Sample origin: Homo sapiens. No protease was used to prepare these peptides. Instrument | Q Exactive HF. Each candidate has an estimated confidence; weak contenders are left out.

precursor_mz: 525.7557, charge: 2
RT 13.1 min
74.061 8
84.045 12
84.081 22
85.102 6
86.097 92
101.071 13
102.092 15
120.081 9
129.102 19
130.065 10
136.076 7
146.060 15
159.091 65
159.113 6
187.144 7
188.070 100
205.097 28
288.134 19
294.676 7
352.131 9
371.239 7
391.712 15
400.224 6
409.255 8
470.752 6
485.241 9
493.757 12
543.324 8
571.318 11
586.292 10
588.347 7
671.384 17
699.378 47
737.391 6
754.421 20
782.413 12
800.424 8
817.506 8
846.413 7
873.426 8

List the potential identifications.
#1 ITREAQM(+15.99)W | 0.98

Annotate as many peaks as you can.
immonium T at 74.061 | immonium E-H2O at 84.045 | immonium L/I at 86.097 | immonium Q at 101.071 | immonium W at 159.091 | a2 at 187.144 | y1 at 205.097 | y2-CH4SO at 288.134 | y2 at 352.131 | b3 at 371.239 | precursor-CH4SO 2+ at 493.757 | a5 at 543.324 | b5 at 571.318 | a6 at 671.384 | b6 at 699.378 | b7-CH4SO at 782.413 | b7 at 846.413

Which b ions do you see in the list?
b3, b5, b6 and b7.

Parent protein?
Cyclin-I (CCNI, Q14094), residues 20 to 27.